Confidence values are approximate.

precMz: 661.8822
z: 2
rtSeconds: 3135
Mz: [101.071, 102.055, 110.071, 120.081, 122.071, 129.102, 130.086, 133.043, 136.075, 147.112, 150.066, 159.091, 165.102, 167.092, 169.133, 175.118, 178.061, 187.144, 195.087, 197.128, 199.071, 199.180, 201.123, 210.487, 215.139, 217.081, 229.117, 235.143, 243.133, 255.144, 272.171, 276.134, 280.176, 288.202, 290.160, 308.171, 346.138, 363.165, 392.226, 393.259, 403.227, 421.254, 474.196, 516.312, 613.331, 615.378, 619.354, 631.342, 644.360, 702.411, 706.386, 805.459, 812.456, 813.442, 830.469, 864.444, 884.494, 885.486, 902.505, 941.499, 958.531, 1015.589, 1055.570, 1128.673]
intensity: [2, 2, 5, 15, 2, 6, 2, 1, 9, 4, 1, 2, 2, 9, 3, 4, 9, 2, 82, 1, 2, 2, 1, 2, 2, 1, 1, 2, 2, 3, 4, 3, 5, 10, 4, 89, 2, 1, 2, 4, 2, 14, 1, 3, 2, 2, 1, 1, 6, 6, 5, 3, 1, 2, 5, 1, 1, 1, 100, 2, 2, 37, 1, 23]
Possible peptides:
1. GHILPVSFTVPR (99%)
PTMs: none | Theoretical neutral mass: 1321.7507 Da | Error: -0.6 ppm | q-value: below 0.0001 | Neutral mass: 1321.750 Da | Order not fixed by the main ion series: G1-H2, F8-V10
Labelled peaks:
  902.505 y8
  308.171 b3
  195.087 b2
  1015.589 y9
  1128.673 y10
  120.081 immonium F
  421.254 b4
  167.092 a2
  110.071 immonium H
  280.176 a3
  706.386 y6
  272.171 y2
  393.259 a4
  175.118 y1
  290.160 b3-H2O
  169.133 internal PV-CO
  805.459 y7
  255.144 y2-NH3
  403.227 y7++
  884.494 y8-H2O
  197.128 internal PV
  631.342 internal PVSFTV
  201.123 internal TV
  619.354 y5
  885.486 y8-NH3

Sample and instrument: Source species: Actinia fragacea. The peptides come from proteins digested with trypsin. The data come from Q Exactive HF.